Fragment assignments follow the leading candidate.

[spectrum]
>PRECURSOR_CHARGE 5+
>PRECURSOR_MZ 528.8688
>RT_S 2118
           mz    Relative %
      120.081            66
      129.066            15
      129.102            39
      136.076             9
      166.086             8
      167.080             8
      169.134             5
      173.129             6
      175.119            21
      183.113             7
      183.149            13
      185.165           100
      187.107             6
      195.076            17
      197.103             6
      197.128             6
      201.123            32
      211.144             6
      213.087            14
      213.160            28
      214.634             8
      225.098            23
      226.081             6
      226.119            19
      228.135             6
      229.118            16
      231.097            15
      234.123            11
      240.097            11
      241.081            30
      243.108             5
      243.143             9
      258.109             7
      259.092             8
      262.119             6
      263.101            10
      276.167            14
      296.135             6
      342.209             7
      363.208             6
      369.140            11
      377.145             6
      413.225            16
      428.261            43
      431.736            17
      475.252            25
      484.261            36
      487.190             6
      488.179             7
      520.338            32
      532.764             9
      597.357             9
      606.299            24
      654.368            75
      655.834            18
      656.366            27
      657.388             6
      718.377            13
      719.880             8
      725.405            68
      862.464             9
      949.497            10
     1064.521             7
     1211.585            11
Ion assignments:
m/z 120.08: imm(F)
m/z 129.07: internal AG
m/z 175.12: y1+
m/z 185.17: a2+
m/z 197.10: internal SH-CO
m/z 201.12: internal VE-CO
m/z 213.16: b2+
m/z 225.10: internal SH
m/z 228.14: internal LN
m/z 229.12: internal VE
m/z 231.10: internal EE-CO
m/z 234.12: y4-NH3++
m/z 240.10: internal EQ-H2O
m/z 241.08: internal EE-H2O
m/z 243.11: internal QN
m/z 243.14: internal NK
m/z 258.11: internal EQ
m/z 259.09: internal EE
m/z 262.12: internal NF
m/z 263.10: internal FD
m/z 276.17: y2+
m/z 296.14: internal SHA
m/z 363.21: y7++
m/z 377.15: internal NFD
m/z 413.23: y3+
m/z 431.74: y8++
m/z 475.25: y9++
m/z 484.26: y4+
m/z 487.19: internal FDSH
m/z 532.76: y10++
m/z 606.30: y11++
m/z 654.37: y6+
m/z 655.83: y12++
m/z 719.88: y13++
m/z 725.41: y7+
m/z 862.46: y8+
m/z 949.50: y9+
m/z 1064.52: y10+
m/z 1211.59: y11+
Interpretation: LVEEQNFDLNKVFDSHAGIAHTR
Certainty: firm
Alternatives: none
Mods: none; Calculated monoisotopic mass: 2639.3092 Da; Precursor mass error: -0.6 ppm; Share of listed intensity explained: 70%; Backbone bonds with an ion: 13 of 22; Order taken from the database: L1-V2, E3-N10, G18-I19

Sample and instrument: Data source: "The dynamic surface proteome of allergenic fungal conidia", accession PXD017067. Sample conditions: organism: Alternaria alternata; material: resting conidia. enzyme=trypsin. Spectra were acquired on Q Exactive.